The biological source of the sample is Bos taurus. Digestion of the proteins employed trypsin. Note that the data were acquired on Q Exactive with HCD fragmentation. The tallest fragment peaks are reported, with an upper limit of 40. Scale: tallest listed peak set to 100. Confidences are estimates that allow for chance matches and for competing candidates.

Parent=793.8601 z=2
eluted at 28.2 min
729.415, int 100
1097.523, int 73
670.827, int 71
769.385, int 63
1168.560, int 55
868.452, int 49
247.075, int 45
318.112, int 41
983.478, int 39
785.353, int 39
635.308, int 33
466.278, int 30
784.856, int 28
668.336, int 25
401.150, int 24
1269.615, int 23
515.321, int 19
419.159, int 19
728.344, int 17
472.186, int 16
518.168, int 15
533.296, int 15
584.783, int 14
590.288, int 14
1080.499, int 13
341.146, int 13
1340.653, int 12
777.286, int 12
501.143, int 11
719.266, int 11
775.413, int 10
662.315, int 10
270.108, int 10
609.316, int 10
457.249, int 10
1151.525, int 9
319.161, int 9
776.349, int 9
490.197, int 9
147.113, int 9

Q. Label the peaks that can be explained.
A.
* 1097.523 = y_9
* 670.827 = y_12^2
* 769.385 = y_6
* 1168.560 = y_10
* 868.452 = y_7
* 247.075 = b_2
* 318.112 = b_3
* 983.478 = y_8
* 785.353 = precursor-NH3^2
* 635.308 = y_11^2
* 466.278 = y_3
* 784.856 = precursor-H2O^2
* 668.336 = y_5
* 401.150 = b_4-H2O
* 1269.615 = y_11
* 419.159 = b_4
* 728.344 = y_13^2
* 472.186 = b_5-H2O
* 584.783 = y_10^2
* 1080.499 = y_9-NH3
* 1340.653 = y_12
* 719.266 = b_7
* 662.315 = y_12-NH3^2
* 1151.525 = y_10-NH3
* 490.197 = b_5
* 147.113 = y_1

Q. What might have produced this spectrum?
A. MDATANDVTSDRYK
Assignment confidence: very high